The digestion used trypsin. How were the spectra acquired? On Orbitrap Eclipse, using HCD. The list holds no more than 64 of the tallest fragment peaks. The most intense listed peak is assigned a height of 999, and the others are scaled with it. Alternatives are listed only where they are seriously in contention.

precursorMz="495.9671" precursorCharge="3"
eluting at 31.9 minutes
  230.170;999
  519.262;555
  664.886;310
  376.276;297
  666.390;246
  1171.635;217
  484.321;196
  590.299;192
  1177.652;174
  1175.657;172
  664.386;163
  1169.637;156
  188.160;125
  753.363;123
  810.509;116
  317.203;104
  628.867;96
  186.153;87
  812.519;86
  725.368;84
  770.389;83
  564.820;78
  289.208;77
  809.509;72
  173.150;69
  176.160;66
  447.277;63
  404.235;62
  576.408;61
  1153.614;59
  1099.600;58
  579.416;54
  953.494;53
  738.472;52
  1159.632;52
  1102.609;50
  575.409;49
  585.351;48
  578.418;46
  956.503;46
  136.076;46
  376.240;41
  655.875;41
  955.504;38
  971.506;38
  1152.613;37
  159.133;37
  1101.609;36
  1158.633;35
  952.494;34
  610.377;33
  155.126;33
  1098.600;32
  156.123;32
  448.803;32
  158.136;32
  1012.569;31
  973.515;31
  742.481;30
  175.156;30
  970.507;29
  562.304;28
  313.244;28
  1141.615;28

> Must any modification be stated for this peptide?
Yes, it carries a TMT 6/10/11-plex tag on the N-terminus, a TMT 6/10/11-plex tag on K6 and a TMT 6/10/11-plex tag on K7.

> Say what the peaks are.
136.076: immonium Y, 230.170: tag ion, 289.208: a1, 317.203: b1, 376.240: a2, 376.276: y1, 404.235: b2, 448.803: y3²⁺, 484.321: y4²⁺, 519.262: b3, 562.304: a4, 585.351: y6²⁺, 590.299: b4, 725.368: a5, 753.363: b5

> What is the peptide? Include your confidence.
[TMT6plex]-SSDAYK[TMT6plex]K[TMT6plex] [0.99]

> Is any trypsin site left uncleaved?
Yes: after K6 (1 in all).

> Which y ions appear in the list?
y1, y3, y4 and y6.

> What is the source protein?
Synaptosomal-associated protein 25 (Snap25, P60879), residues 97 to 103.